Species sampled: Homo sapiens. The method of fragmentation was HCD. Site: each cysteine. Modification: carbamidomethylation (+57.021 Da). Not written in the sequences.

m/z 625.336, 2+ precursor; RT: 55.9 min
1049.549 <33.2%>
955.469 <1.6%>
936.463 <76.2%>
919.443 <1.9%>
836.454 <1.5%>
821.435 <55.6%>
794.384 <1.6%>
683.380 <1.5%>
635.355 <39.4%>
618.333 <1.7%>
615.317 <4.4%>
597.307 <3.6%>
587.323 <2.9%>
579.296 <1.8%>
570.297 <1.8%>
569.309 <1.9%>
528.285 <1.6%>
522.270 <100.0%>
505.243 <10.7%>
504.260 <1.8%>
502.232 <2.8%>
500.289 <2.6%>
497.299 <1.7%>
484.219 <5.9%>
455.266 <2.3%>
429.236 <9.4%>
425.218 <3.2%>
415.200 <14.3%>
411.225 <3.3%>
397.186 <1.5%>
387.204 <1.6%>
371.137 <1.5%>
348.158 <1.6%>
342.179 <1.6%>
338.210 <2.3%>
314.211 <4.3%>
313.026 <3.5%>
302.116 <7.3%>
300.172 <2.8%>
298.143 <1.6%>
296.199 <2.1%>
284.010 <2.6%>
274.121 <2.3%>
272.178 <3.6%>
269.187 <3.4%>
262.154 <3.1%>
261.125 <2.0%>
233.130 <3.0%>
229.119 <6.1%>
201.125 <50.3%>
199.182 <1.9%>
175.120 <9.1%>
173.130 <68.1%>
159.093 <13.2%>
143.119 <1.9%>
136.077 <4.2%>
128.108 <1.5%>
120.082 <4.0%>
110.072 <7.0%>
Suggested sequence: SLIDWLPYSR
Estimated confidence: 0.99
Calculated monoisotopic mass: 1248.6503 Da | Bond coverage: 8 of 9 | Protein's organism: Homo sapiens | Residues the ladder does not order: S1-L2
Peak assignments:
136.077 Imm-Y
159.093 Imm-W
173.130 a2
175.120 y1
201.125 b2
229.119 int(ID)
233.130 int(PY-CO)
261.125 int(PY)
262.154 y2
272.178 int(WL-CO)
274.121 int(DW-CO)
296.199 b3-H2O
300.172 int(WL)
302.116 int(DW)
314.211 b3
348.158 int(PYS)
411.225 y6 2+
415.200 int(IDW)
425.218 y3
429.236 b4
504.260 y4-H2O
505.243 y4-NH3
522.270 y4
528.285 int(LIDW)
587.323 a5
597.307 b5-H2O
615.317 b5
618.333 y5-NH3
635.355 y5
821.435 y6
919.443 y7-NH3
936.463 y7
1049.549 y8